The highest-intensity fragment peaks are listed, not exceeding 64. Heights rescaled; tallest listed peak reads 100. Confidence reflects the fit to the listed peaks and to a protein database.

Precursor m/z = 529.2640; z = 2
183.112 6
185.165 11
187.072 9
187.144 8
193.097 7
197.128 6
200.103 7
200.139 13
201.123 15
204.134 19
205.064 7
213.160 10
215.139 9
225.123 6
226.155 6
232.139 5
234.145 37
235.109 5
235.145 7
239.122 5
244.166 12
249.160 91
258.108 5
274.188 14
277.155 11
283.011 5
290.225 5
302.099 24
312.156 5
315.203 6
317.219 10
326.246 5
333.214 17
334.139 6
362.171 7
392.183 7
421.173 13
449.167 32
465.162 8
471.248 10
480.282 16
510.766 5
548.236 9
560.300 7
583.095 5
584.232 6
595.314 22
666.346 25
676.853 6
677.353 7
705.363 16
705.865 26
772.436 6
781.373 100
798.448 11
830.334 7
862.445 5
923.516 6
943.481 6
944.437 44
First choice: LYDADFVSK 99%
Modified residues: none
Theoretical neutral mass: 1056.5128 Da
Error: +0.6 ppm
Explained intensity: 56%
Bonds covered: 7 of 8
Protein's organism: Chlorobaculum tepidum
Ion assignments:
- y(2), 234.15
- y(3), 333.21
- y(4), 480.28
- y(5), 595.31
- y(6), 666.35
- y(7), 781.37
- y(8), 944.44
- b(2), 277.16
- b(3), 392.18
- y(3)-18, 315.20
- a(2), 249.16
- int(DA), 187.07
- int(DAD), 302.10
- int(ADF), 334.14
- int(DFV), 362.17
- int(DADF), 449.17
- int(YDAD), 465.16

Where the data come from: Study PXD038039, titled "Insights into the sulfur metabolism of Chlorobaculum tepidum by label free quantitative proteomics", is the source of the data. The material is from Chlorobaculum tepidum TLS. Sample details: material: extracellular sulfur globules; time: 40 hours post incubation. Protease used: trypsin. Peptide fragmentation: HCD.